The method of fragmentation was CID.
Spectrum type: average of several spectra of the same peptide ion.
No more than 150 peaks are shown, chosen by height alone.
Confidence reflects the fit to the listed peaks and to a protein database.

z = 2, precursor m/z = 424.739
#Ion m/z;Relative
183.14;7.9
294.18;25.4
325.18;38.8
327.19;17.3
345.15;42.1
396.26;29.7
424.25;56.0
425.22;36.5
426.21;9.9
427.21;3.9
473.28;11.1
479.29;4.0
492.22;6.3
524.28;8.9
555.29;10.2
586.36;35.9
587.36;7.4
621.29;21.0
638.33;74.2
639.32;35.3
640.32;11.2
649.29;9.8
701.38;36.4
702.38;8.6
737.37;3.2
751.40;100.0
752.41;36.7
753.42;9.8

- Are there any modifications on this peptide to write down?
  No, nothing to report.

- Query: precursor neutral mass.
  (m/z − 1.00728) × 2 = 847.463 Da.

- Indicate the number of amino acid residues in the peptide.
  It has 7 residues.

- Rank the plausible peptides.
  PINVMFK - 0.99

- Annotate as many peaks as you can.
  294.18 = y2+; 325.18 = b3+; 327.19 = internal INV; 345.15 = internal NVM; 492.22 = internal NVMF; 524.28 = y4+; 555.29 = b5+; 638.33 = y5+; 639.32 = y5+ isotope; 640.32 = y5+ 2nd isotope; 751.40 = y6+; 752.41 = y6+ isotope; 753.42 = y6+ 2nd isotope